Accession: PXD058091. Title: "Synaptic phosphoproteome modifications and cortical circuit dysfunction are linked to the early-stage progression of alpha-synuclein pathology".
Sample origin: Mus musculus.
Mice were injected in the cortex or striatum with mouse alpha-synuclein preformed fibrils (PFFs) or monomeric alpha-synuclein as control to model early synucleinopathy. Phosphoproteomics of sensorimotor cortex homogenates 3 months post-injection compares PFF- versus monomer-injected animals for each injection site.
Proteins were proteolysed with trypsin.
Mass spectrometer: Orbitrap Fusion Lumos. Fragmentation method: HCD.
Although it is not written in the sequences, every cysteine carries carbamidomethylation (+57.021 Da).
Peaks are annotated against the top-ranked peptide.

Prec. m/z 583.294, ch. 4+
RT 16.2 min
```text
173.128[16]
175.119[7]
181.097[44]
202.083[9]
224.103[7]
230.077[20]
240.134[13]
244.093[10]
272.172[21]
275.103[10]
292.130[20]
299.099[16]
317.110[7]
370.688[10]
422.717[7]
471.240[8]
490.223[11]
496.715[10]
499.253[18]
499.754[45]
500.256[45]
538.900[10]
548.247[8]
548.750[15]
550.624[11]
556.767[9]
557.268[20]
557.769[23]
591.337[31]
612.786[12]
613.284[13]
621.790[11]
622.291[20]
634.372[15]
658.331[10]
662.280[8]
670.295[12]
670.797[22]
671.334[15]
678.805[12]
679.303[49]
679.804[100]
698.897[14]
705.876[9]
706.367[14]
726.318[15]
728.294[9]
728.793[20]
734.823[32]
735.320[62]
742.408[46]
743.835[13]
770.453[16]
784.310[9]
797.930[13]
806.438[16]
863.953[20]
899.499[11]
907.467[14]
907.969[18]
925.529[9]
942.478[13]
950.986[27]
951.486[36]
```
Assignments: 634.372 -> y(5), 925.529 -> y(8) +PPP, 698.897 -> y(12)^2+, 742.408 -> y(13)^2+ +S, 806.438 -> y(14)^2+ +Q, 863.953 -> y(15)^2+ +D, 907.467 -> y(16)^2+ +S, 950.986 -> y(17)^2+ +S, 230.077 -> b(2) +ND, 317.110 -> b(3) +S, 797.930 -> y(14)-NH3^2+, 942.478 -> y(17)-NH3^2+, 299.099 -> b(3)-H2O, 202.083 -> a(2), 907.969 -> y(16)^2+ iso1, 951.486 -> y(17)^2+ iso1
Peptide candidates:
- NDSLSSDQSESVRPPPPRPHK (99%)
Modifications: none
Calculated mass: 2329.1411 Da
Backbone bonds with an ion: 10 of 20
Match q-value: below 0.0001
Source protein: Regulating synaptic membrane exocytosis protein 2 (Rims2, Q9EQZ7)
Residues: 520-540
Residues whose order the peaks leave open: N1-D2, E10-R13, P17-K21